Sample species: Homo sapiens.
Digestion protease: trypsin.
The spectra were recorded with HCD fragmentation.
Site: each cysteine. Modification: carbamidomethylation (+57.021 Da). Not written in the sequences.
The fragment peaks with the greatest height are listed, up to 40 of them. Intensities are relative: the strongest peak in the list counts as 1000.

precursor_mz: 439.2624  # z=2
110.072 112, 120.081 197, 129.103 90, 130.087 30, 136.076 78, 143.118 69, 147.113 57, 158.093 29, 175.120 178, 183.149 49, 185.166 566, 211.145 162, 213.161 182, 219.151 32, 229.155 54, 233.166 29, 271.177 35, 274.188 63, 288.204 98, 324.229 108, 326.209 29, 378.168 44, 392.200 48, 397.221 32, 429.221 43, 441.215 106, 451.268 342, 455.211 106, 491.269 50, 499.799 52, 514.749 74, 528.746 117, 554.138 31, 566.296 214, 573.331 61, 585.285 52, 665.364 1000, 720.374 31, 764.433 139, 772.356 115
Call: LVVN(+0.98)YLR (secure)
Modifications: deamidation on N4
Calculated monoisotopic mass: 876.5069 Da
Precursor error: +3.8 ppm
Explained intensity: 59%
Backbone bonds with an ion: 6 of 6
From protein: Protein cordon-bleu (COBL, O75128)
Organism: Homo sapiens
Fragment matches:
- 136.076: Imm-Y
- 158.093: y1-17
- 175.120: y1
- 185.166: a2
- 213.161: b2
- 271.177: y2-17
- 288.204: y2
- 378.168: VN(+0.98)Y internal
- 451.268: y3
- 566.296: y4
- 665.364: y5
- 764.433: y6